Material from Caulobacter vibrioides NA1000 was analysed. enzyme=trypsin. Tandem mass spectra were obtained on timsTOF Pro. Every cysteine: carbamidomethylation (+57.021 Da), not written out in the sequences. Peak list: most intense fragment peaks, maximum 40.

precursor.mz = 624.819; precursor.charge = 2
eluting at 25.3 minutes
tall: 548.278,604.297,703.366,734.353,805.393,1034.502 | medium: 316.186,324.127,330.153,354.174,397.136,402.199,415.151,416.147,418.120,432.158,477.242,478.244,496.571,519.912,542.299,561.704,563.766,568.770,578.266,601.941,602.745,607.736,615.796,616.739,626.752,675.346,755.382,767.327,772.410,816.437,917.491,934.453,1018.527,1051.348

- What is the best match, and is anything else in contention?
  TITGAAWASGSAR
Assignment confidence: 0.99
Alternative assignments: none found

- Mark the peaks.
  477.242,y5
548.278,y6
734.353,y7
805.393,y8
1034.502,y11
316.186,b3